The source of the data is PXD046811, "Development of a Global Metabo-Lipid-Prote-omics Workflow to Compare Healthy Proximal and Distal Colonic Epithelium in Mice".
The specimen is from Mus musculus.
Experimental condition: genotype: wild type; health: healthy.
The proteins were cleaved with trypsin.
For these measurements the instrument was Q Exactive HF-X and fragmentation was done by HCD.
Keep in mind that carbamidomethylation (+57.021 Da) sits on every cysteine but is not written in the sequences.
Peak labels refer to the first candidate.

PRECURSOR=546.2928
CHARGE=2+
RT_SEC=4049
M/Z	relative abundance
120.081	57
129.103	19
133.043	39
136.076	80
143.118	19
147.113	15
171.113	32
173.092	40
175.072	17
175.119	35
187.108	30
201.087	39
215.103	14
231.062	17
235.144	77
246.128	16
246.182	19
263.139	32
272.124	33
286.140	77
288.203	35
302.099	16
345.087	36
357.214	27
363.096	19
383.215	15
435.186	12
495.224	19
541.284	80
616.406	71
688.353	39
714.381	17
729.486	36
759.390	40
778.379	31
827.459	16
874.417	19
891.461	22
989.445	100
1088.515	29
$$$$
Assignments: y1 at 147.11 | y2 at 246.18 | y6 at 616.41 | y7 at 729.49 | b3 at 363.10 | y1-H2O at 129.10 | b3-H2O at 345.09 | a2 at 175.07 | C(cam) immonium at 133.04
Possible identities:
1) DSCIGTLVVK 90%
Monoisotopic mass: 1090.5692 Da
Mass error: +1.6 ppm
Cleavages seen: 4 of 9
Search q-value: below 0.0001
Organism: Mus musculus
Observed mass: 1090.571 Da
Order not shown by the fragments: D1-C3, G5-V8